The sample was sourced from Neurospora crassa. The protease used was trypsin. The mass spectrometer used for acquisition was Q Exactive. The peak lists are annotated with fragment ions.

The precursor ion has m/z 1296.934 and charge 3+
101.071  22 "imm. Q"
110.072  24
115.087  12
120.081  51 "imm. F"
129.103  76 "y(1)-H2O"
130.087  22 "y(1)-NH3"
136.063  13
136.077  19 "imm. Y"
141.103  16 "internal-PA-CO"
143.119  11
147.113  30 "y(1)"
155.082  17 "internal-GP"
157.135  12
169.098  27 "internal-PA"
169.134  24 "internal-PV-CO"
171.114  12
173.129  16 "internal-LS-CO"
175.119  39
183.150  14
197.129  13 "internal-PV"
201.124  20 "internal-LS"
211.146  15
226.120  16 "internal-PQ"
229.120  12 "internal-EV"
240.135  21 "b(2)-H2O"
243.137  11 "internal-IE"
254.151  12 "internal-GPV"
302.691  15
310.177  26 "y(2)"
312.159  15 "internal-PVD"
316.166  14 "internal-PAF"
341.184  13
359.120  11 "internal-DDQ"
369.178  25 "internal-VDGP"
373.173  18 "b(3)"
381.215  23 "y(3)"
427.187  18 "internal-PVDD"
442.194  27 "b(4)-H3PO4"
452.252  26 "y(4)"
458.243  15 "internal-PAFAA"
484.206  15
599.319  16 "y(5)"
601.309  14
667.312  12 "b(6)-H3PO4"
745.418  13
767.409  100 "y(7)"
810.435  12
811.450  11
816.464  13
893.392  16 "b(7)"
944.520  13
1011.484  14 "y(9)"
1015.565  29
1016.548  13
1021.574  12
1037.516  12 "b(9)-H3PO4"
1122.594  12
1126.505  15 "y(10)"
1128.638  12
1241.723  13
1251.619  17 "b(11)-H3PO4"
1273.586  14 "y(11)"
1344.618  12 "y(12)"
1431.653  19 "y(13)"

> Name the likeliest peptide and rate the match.
KEDS(ph)PQKIEVDGPVDDQVGVELSAFDEDPAFAAYK - very strong, 99%

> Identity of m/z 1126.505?
m/z 1126.505 represents y(10), namely the last 10 residues (DEDPAFAAYK), charge 1+.

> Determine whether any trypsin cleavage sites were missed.
2 altogether: after K1 and K7.

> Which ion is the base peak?
It is y(7) at m/z 767.409: the last 7 residues (PAFAAYK), charge 1+.

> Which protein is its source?
Splicing factor 3b (NCU05452, F5H933), residues 63 to 97.